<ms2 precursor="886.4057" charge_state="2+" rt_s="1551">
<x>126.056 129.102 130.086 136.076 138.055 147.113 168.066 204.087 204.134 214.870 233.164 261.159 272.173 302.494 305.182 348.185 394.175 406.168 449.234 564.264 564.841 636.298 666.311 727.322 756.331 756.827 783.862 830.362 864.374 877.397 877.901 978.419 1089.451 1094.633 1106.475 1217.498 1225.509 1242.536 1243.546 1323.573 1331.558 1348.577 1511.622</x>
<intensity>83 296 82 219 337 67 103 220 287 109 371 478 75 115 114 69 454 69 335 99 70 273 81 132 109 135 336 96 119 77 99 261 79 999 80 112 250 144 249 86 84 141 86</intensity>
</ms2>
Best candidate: IFYNQQNHYDGSTGK, probability 99%
Mods: none; Formula: C78H110N22O26; Mass error: +0.4 ppm; Explained intensity: 51%; Bond coverage: 11 of 14; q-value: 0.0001; Source protein: Adiponectin (ADIPOQ, Q15848); Location: 135-149; Taxon: Homo sapiens; Measured neutral mass: 1770.797 Da; Residues the ladder does not order: I1-F2, N4-Q5, G11-S12
Fragment assignments: 147.11 y1 | 204.13 y2 | 305.18 y3 | 449.23 y5 | 564.26 y6 | 727.32 y7 | 864.37 y8 | 978.42 y9 | 1106.48 y10 | 1348.58 y12 | 1511.62 y13 | 756.33 y13 2+ | 261.16 b2 | 666.31 b5 | 1323.57 b10 | 129.10 y1-H2O | 130.09 y1-NH3 | 1089.45 y10-NH3 | 1217.50 y11-NH3 | 1331.56 y12-NH3 | 233.16 a2 | 877.40 precursor-H2O 2+ | 877.90 precursor-NH3 2+ | 406.17 internal YNQ | 136.08 imm(Y) | 756.83 y13 2+ 13C

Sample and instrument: The sample derives from Homo sapiens. Experimental condition: material: depleted plasma; treatment: adalimumab; clinical group: axial spondyloarthritis, responder. The protease used was trypsin. Instrument = Q Exactive HF.